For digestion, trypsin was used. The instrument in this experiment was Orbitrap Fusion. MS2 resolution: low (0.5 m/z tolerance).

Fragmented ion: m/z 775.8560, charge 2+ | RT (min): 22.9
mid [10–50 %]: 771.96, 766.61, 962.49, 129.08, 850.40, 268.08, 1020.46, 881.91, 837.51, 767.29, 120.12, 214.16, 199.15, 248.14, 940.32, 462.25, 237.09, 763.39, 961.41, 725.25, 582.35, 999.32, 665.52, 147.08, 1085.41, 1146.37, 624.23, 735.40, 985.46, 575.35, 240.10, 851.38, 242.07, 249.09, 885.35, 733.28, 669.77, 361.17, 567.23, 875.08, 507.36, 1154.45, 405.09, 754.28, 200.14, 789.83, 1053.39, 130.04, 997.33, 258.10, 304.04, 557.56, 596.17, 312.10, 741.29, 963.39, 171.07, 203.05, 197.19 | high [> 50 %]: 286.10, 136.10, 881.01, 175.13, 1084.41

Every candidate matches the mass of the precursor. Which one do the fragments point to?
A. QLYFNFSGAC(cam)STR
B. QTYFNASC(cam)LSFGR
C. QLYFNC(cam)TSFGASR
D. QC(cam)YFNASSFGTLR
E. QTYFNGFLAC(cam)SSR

C, peptide QLYFNC(cam)TSFGASR. The counts of b and y ions that match are 6 for A, 3 for B, 8 for C, 2 for D and 1 for E.

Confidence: confident
Peaks accounted for: 136.10 imm. Y, 175.13 y1, 766.61 precursor-H2O 2+, 120.12 imm. F, 214.16 a2, 725.25 y7, 999.32 y9, 1146.37 y10, 624.23 y6, 242.07 b2, 885.35 y8, 405.09 b3, 997.33 b8-NH3